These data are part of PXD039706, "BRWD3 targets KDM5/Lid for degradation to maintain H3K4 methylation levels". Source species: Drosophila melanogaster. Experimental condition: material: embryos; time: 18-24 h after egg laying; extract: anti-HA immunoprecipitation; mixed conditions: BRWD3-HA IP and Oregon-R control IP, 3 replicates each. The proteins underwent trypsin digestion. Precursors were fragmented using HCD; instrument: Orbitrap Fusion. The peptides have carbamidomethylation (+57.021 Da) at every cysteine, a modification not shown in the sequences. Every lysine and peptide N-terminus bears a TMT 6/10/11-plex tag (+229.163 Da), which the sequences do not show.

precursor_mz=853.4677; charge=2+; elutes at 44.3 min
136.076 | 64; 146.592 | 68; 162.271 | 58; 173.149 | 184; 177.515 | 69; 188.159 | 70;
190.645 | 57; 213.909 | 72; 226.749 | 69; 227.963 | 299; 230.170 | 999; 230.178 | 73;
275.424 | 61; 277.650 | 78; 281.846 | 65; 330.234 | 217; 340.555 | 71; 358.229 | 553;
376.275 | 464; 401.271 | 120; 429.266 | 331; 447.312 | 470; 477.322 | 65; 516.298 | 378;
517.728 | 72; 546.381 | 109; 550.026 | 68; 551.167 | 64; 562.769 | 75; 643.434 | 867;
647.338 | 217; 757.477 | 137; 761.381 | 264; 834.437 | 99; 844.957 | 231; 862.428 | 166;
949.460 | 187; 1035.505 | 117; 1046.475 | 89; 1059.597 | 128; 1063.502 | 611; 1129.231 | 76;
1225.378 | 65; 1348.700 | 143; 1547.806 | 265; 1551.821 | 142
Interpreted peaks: 376.275 (y1 +K); 447.312 (y2 +A); 546.381 (y3 +V); 643.434 (y4 +P); 757.477 (y5 +N); 1059.597 (y8 +NTS); 1348.700 (y11 +ASM); 358.229 (b1 +Q); 429.266 (b2 +A); 516.298 (b3 +S); 647.338 (b4 +M); 761.381 (b5 +N); 862.428 (b6 +T); 949.460 (b7 +S); 1063.502 (b8 +N); 1046.475 (b8-NH3); 330.234 (a1); 401.271 (a2); 834.437 (a6); 1035.505 (a8); 844.957 (parent-NH3 2+); 230.170 (intact tag)
Sequence: QASMNTSNPVAK
Estimated confidence: 99%
Theoretical neutral mass: 1704.9234 Da
Matched intensity: 75%
Bond coverage: 11 of 11
Precursor neutral mass: 1704.921 Da
Stretches of unproven order: none